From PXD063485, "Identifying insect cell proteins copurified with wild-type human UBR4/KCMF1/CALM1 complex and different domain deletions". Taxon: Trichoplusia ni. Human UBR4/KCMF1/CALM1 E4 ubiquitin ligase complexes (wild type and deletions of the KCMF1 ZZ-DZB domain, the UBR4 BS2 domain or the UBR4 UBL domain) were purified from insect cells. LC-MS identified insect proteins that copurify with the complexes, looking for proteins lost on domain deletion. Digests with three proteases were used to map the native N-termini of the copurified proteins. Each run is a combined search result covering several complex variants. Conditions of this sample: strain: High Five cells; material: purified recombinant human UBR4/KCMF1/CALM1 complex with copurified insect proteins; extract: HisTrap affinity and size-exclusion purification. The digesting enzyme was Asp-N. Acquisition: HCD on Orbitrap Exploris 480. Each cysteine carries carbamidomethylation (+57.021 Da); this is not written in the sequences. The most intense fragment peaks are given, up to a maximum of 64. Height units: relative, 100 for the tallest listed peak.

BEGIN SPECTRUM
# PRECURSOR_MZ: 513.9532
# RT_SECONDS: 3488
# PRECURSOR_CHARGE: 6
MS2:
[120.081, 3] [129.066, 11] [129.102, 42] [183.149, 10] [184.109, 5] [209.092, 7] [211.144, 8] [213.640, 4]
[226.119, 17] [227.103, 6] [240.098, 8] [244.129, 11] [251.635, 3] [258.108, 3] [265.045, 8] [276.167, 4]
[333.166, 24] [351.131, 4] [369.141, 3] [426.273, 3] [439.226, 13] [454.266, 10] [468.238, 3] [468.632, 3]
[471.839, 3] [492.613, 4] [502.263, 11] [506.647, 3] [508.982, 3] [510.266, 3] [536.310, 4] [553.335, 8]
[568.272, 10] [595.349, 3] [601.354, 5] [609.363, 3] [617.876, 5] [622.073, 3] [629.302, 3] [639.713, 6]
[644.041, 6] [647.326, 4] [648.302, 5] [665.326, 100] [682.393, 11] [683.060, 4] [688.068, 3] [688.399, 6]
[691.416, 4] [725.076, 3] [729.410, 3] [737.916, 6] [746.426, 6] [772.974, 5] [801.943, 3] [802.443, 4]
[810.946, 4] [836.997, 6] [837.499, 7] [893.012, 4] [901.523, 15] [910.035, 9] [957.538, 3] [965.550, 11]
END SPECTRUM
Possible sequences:
1) DKPLVEPIKHKKFQVQEQQLPETRY, 90%
Precursor error: +3.0 ppm | Matched intensity: 49% | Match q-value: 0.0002 | Protein match: 116 kDa U5 small nuclear ribonucleoprotein component (LOC113494621, A0A7E5VKK1) | Protein positions: 90-114 | Measured neutral mass: 3077.676 Da | Residues whose order the peaks leave open: D1-K2, P3-L4, E6-E17, Q19-L20, T23-Y25
Peak labels:
* 439.226 = y3
* 568.272 = y4
* 665.326 = y5
* 333.166 = y5++
* 244.129 = b2
* 454.266 = b4
* 553.335 = b5
* 682.393 = b17+++
* 725.076 = b18+++
* 648.302 = y5-NH3
* 226.119 = b2-H2O
* 227.103 = b2-NH3
* 536.310 = b5-NH3
* 426.273 = a4
* 183.149 = internal-PL-CO
* 211.144 = internal-PL
* 240.098 = internal-QE-H2O
* 258.108 = internal-QE
* 120.081 = F immonium